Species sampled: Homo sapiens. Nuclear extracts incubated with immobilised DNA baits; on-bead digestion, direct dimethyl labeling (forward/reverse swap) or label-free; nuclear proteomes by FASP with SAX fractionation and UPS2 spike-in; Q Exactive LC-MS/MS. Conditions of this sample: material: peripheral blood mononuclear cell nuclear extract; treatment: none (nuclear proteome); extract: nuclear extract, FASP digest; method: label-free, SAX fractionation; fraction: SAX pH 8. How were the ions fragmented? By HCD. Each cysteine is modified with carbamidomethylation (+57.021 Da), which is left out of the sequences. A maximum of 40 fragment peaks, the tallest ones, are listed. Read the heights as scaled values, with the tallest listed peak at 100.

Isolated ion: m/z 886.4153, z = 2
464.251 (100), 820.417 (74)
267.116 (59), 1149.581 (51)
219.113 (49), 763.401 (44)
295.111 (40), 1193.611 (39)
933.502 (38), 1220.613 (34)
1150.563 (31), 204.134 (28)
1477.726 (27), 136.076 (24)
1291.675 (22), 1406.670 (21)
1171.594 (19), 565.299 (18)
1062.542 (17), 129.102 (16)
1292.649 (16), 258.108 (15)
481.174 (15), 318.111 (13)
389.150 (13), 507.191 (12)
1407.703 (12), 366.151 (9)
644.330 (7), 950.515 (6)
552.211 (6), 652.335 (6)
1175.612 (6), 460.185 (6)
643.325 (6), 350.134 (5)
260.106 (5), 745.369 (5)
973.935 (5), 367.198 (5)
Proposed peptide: YMADAASELGPTTPYGK
Reliability: almost certain, 99%
PTMs: none
Mass error: +1.5 ppm
Source protein: Endophilin-B2 (SH3GLB2, Q9NR46)
Measured neutral mass: 1770.816 Da
Peak identities: 204.134 y2; 367.198 y3; 464.251 y4; 565.299 y5; 763.401 y7; 820.417 y8; 933.502 y9; 1062.542 y10; 1149.581 y11; 1220.613 y12; 1406.670 y14; 1477.726 y15; 295.111 b2; 366.151 b3; 481.174 b4; 552.211 b5; 129.102 y1-18; 267.116 a2; 258.108 internal-ADA; 318.111 internal-MAD; 389.150 internal-MADA; 136.076 Y immonium